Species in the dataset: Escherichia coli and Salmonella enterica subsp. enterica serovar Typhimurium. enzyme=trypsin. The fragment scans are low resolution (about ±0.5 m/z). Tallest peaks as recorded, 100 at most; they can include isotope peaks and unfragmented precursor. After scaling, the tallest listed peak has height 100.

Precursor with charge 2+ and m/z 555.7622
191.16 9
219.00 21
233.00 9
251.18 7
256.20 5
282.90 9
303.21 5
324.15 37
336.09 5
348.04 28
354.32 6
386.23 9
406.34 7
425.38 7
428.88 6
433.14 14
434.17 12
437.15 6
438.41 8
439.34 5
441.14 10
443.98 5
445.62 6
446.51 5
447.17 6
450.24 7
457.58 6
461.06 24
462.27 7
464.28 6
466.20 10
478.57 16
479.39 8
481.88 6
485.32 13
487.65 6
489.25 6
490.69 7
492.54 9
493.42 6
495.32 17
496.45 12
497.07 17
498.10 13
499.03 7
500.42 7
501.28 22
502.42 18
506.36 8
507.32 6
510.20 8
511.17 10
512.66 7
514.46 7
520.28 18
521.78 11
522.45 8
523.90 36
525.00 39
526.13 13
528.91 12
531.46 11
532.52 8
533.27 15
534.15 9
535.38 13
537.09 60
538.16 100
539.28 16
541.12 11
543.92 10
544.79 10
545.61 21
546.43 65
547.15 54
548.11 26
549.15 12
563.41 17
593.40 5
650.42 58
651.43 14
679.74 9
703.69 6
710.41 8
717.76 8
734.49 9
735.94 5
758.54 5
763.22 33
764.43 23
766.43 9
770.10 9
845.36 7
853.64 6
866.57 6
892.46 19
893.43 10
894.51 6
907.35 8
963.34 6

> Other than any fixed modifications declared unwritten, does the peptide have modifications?
Yes, modified as follows: oxidation on M1.

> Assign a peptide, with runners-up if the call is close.
M(+15.99)AEISGEMVK, very strong, 99%

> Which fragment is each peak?
546.43 -> p-H2O^2; 650.42 -> y6; 763.22 -> y7; 348.04 -> b3; 461.06 -> b4; 219.00 -> b2; 892.46 -> y8; 563.41 -> y5; 433.14 -> a4; 651.43 -> y6+i; 893.43 -> y8+i; 191.16 -> a2; 506.36 -> y4; 489.25 -> y4-NH3; 963.34 -> y9